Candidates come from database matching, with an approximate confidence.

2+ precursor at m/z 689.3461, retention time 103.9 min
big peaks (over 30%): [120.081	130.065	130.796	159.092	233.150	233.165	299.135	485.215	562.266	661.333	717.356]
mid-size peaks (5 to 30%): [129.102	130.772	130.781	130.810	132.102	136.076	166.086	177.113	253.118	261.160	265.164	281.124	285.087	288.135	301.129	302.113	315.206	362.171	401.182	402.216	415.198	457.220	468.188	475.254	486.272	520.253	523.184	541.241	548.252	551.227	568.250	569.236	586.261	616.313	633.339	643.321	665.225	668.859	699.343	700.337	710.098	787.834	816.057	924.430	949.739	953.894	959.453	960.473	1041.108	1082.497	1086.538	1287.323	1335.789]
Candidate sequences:
* FLWDVPSNWTL, 99%
Elemental formula: C68H92N14O17; Calculated mass: 1376.6765 Da; Mass error: +0.8 ppm; Share of listed intensity explained: 60%; Cleavages seen: 6 of 10; Protein match: Fatty acid synthase (FASN, P49327); Position in protein: 1632-1642; Measured neutral mass: 1376.678 Da; Order taken from the database: F1-L2, W3-D4, P6-N8
Peak labels: imm. F at 120.081 | y1 at 132.102 | imm. W at 159.092 | y2 at 233.150 | a2 at 233.165 | b2 at 261.160 | int PSN-H2O at 281.124 | int WT at 288.135 | int PSN at 299.135 | int NW at 301.129 | int WD at 302.113 | int WDV at 401.182 | int LWD at 415.198 | int PSNW at 485.215 | b4 at 562.266 | int PSNWT at 586.261 | a5 at 633.339 | b5-H2O at 643.321 | b5 at 661.333 | y6-H2O at 699.343 | y6 at 717.356 | b8 at 959.453

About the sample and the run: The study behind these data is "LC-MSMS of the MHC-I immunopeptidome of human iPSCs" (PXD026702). Organism: Homo sapiens. Experimental condition: strain: Fibro-iPSC; material: cells; treatment: interferon gamma; dose: 40 ng/mL; time: 72 hours; extract: MHC class I immunoprecipitation (W6/32). Digestion protocol: none (no protease). What were the spectra measured on? Q Exactive HF.